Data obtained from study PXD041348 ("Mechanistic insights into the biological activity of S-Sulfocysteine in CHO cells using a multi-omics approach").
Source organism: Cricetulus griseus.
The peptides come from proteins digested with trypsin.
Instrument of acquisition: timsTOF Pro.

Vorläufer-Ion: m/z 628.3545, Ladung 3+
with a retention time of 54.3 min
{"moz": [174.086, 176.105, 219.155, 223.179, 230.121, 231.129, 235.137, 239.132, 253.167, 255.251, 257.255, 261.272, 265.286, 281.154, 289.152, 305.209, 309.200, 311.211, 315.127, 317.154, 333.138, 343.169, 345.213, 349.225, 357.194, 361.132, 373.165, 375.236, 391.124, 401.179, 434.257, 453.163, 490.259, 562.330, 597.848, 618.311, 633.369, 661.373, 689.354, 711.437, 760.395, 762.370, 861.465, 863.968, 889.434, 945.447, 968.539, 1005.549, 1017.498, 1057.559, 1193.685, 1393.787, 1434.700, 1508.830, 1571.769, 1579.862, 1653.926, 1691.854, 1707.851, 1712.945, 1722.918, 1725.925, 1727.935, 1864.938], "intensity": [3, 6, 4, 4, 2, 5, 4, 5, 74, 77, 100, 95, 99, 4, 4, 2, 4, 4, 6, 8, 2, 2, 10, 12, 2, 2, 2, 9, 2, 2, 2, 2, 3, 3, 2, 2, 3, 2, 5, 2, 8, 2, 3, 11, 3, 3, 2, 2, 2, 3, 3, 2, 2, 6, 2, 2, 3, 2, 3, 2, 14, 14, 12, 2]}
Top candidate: (tmtpro)-EK(tmtpro)QEAAQDSLR (high)
Modified residues: a TMTpro tag on the N-terminus and a TMTpro tag on K2
Molecular formula: C67[13C]14H137N19[15N]4O27
Theoretical neutral mass: 1882.0405 Da
Matched intensity: 7%
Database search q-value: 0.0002
Protein: Torsin-1A-interacting protein 1 (LOC100755074, G3H7J2)
Position in protein: 207-217
Organism: Cricetulus griseus
Measured neutral mass: 1882.042 Da
Stretches of unproven order: S9-R11
Peak labels: 375.236 (y3+), 434.257 (b1+), 490.259 (y4+), 562.330 (b4++), 597.848 (b5++), 618.311 (y5+), 633.369 (b6++), 689.354 (y6+), 760.395 (y7+), 889.434 (y8+), 1017.498 (y9+), 1393.787 (b7+), 1508.830 (b8+)